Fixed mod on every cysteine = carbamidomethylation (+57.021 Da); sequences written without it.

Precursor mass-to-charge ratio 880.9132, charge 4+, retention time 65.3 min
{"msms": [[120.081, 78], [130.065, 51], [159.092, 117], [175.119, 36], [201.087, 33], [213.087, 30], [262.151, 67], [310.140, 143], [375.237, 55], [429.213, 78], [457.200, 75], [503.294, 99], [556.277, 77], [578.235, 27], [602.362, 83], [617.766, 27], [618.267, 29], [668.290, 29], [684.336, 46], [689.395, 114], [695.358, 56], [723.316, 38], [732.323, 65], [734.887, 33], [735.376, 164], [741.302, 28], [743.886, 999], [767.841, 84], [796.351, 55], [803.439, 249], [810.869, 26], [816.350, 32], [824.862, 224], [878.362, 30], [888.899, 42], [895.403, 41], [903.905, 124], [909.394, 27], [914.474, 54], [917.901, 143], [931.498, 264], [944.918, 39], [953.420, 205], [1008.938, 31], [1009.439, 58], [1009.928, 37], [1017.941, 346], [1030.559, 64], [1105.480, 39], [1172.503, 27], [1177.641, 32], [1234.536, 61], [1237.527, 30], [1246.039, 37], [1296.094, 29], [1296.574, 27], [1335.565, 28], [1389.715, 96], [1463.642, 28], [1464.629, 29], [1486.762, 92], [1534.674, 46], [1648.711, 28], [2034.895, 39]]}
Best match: GGYHYYHNLETQAGGWAEPPDFVQNSVQLSR
Posterior probability: 99%
Close rivals: none
PTMs: none
Chemical formula: C158H222N44O49
Bonds covered: 24 of 30
Source protein: Ras GTPase-activating-like protein IQGAP1 (Iqgap1, Q9JKF1)
Position in protein: 692-722
Organism: Mus musculus
Assignments:
| m/z | ion |
|---|---|
| 120.081 | immonium F |
| 159.092 | immonium W |
| 175.119 | y1 |
| 201.087 | int AE |
| 213.087 | int PD |
| 262.151 | y2 |
| 310.140 | int PPD |
| 375.237 | y3 |
| 429.213 | int VQNS |
| 503.294 | y4 |
| 556.277 | int PPDFV |
| 578.235 | b5 |
| 602.362 | y5 |
| 617.766 | b10²⁺ |
| 618.267 | b10²⁺ isotope |
| 668.290 | b11²⁺ |
| 684.336 | int PPDFVQ |
| 689.395 | y6 |
| 695.358 | y12²⁺ |
| 723.316 | b12-H2O²⁺ |
| 732.323 | b12²⁺ |
| 734.887 | y13-H2O²⁺ |
| 735.376 | y13-NH3²⁺ |
| 741.302 | b6 |
| 743.886 | y13²⁺ |
| 767.841 | b13²⁺ |
| 796.351 | b14²⁺ |
| 803.439 | y7 |
| 816.350 | b15-NH3²⁺ |
| 824.862 | b15²⁺ |
| 878.362 | b7 |
| 909.394 | b16-NH3²⁺ |
| 914.474 | y8-NH3 |
| 917.901 | b16²⁺ |
| 931.498 | y8 |
| 944.918 | b17-NH3²⁺ |
| 953.420 | b17²⁺ |
| 1008.938 | b18-H2O²⁺ |
| 1009.439 | b18-NH3²⁺ |
| 1017.941 | b18²⁺ |
| 1030.559 | y9 |
| 1105.480 | b9 |
| 1172.503 | b21²⁺ |
| 1177.641 | y10 |
| 1234.536 | b10 |
| 1237.527 | b22-NH3²⁺ |
| 1246.039 | b22²⁺ |
| 1335.565 | b11 |
| 1389.715 | y12 |
| 1463.642 | b12 |
| 1486.762 | y13 |
| 1534.674 | b13 |
| 1648.711 | b15 |
| 2034.895 | b18 |

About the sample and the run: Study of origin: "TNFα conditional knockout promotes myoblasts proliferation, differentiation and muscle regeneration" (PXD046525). Species of origin: Mus musculus. Recorded for this sample: material: primary myoblasts; genotype: floxed control (Tnf flox); time: 2 days differentiation; extract: cytoplasmic protein fraction. Proteins were proteolysed with trypsin. Instrument: Orbitrap Exploris 480; fragmentation: HCD.